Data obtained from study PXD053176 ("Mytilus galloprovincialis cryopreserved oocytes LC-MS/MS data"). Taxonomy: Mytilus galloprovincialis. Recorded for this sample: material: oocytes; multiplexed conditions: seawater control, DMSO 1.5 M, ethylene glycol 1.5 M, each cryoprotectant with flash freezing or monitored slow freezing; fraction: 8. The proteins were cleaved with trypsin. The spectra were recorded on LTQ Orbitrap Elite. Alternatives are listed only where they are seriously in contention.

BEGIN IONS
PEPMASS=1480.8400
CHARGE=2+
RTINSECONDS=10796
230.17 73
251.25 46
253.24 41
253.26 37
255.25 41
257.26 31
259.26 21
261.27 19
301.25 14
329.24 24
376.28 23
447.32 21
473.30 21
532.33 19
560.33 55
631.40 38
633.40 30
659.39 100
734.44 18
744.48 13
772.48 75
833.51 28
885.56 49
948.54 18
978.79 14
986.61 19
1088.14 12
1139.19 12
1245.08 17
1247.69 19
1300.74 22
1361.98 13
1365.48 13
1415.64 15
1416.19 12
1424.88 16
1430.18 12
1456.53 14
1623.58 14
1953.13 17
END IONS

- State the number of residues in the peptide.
  It contains 24 residues.

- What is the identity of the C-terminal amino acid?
  The residue is lysine (K).

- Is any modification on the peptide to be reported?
  Modified: yes (a TMT 6/10/11-plex tag on the N-terminus, carbamidomethylation on C9 and a TMT 6/10/11-plex tag on K24).

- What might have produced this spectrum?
  1) [+229.1629]-VGSSVIITC[+57.0215]TIVSNPAAIDVTWAK[+229.1629]	near certain, 99%

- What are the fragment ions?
  230.17: whole tag; 301.25: a1; 329.24: b1; 376.28: y1; 447.32: y2; 473.30: b3; 532.33: a4; 560.33: b4; 631.40: a5; 633.40: y3; 659.39: b5; 734.44: y4; 744.48: a6; 772.48: b6; 833.51: y5; 885.56: b7; 948.54: y6; 986.61: b8; 1247.69: b10; 1300.74: y10